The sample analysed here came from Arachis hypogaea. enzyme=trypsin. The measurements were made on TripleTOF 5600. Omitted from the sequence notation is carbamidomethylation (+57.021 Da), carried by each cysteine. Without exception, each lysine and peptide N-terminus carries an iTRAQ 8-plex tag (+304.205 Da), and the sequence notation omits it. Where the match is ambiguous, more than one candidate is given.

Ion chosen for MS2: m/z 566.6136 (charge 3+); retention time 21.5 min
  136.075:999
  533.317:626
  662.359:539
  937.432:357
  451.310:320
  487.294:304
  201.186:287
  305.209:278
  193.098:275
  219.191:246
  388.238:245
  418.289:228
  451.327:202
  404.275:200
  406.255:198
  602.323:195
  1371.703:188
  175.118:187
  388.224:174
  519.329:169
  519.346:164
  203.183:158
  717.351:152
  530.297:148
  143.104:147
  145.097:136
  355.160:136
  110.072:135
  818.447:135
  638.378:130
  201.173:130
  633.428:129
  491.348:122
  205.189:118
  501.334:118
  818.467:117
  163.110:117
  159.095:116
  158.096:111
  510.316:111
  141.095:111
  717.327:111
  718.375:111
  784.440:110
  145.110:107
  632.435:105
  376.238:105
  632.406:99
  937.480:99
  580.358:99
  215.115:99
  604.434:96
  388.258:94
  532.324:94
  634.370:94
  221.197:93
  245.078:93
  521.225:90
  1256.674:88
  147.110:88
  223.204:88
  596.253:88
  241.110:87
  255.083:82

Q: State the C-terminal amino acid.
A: Arginine (R).

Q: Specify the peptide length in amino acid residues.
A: It has 13 residues.

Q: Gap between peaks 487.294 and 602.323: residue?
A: The gap comes to 115.029. The residue that fits is aspartate (D), residue mass 115.027.

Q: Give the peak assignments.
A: 136.075: immonium Y | 533.317: b2+ | 662.359: b3+ | 937.432: y9+ | 487.294: y5+ | 305.209: whole tag | 418.289: b1+ | 602.323: y6+ | 175.118: y1+ | 388.224: y4+ | 717.351: y7+ | 818.447: b5+ | 158.096: y1-NH3+ | 634.370: a3+

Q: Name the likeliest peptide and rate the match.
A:
1. LDEVGYDDVGGVR | 99%

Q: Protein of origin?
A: dolichol kinase (Ahy_A03g014836, A0A445DYW4), residues 276 to 288 (other genes whose proteins hold it: 6).

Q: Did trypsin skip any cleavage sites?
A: The peptide contains none.

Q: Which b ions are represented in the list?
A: b1, b2, b3 and b5.